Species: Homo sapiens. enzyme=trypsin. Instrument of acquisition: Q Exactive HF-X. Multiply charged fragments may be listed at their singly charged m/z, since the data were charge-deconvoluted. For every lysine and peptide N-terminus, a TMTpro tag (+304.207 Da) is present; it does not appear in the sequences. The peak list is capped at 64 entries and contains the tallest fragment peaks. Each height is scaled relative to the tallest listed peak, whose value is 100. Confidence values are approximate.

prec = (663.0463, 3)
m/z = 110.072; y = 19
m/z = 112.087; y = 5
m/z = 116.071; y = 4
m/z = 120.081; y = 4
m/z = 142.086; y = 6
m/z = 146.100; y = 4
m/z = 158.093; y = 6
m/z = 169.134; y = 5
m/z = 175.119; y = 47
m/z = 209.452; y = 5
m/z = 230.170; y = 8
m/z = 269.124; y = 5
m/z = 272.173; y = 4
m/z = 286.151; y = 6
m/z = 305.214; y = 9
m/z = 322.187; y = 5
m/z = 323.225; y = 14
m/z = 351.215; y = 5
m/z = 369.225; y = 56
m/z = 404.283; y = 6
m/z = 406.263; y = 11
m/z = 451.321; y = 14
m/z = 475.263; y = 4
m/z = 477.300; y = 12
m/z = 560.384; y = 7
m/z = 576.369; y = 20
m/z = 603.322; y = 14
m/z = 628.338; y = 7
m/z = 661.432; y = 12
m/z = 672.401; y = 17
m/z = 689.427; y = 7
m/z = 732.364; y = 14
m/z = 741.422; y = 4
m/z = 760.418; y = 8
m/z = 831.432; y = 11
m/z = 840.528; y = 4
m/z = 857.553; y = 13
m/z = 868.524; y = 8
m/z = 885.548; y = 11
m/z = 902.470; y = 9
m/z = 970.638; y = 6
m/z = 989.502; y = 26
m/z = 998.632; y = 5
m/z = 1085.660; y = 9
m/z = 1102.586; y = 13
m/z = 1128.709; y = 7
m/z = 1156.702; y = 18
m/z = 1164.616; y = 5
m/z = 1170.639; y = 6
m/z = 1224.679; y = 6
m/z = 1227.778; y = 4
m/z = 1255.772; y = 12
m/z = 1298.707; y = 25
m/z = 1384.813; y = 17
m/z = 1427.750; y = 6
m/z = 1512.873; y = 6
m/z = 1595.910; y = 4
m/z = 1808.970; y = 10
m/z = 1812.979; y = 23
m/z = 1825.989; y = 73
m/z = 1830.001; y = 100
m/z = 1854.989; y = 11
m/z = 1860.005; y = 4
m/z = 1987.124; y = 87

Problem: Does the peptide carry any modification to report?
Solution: No, nothing to report.

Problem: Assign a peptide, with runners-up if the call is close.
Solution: VREPVISAVEQTAQR, probability 99%

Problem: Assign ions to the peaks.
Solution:
175.119: y1
475.263: y4
603.322: y5
732.364: y6
831.432: y7
902.470: y8
989.502: y9
1102.586: y10
1298.707: y12
1427.750: y13
404.283: b1
560.384: b2
689.427: b3
885.548: b5
998.632: b6
1085.660: b7
1156.702: b8
1255.772: b9
1384.813: b10
1512.873: b11
158.093: y1-NH3
286.151: y2-NH3
672.401: b3-NH3
868.524: b5-NH3
1595.910: b12-H2O
661.432: a3
857.553: a5
970.638: a6
1128.709: a8
1227.778: a9
1987.124: precursor
112.087: imm. R-NH3
305.214: tag ion

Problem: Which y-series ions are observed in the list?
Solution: y1, y4, y5, y6, y7, y8, y9, y10, y12 and y13.

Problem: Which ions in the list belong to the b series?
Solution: b1, b2, b3, b5, b6, b7, b8, b9, b10 and b11.

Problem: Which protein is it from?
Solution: Titin (TTN, Q8WZ42), residues 438 to 452.